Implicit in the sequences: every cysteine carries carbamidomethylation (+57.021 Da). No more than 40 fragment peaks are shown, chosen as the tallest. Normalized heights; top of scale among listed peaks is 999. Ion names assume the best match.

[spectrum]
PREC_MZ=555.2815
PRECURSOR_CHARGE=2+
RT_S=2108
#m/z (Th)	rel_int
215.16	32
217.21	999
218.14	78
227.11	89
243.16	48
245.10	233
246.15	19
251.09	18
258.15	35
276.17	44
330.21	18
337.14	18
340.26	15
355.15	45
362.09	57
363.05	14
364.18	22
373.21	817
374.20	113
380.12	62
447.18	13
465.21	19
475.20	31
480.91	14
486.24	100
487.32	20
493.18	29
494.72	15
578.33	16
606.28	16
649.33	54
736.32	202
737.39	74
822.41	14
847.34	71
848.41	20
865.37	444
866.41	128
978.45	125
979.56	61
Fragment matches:
276.17	y2+
373.21	y3+
486.24	y4+
649.33	y5+
736.32	y6+
865.37	y7+
978.45	y8+
245.10	b2+
258.15	y2-H2O+
355.15	y3-H2O+
847.34	y7-H2O+
227.11	b2-H2O+
606.28	b5-H2O+
217.21	a2+
487.32	y4+ iso1
866.41	y7+ iso1
979.56	y8+ iso1
Candidates, best first: {"MLESYLPEK": 0.99}
Explained intensity: 82%; Bond coverage: 7 of 8; Protein: Uncharacterized oxidoreductase YcsN (ycsN, P42972); Position in protein: 167-175; Order not shown by the fragments: E8-K9

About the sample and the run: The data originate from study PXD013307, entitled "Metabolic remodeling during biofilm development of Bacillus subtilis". Sample species: Bacillus subtilis subsp. subtilis NCIB 3610 = ATCC 6051 = DSM 10. Sample conditions: strain: NCIB 3610; material: pellicle biofilm cells; time: 28 h. The protease used was trypsin. How were the ions fragmented? By HCD. Fragment masses are of low resolution, good to about 0.5 m/z.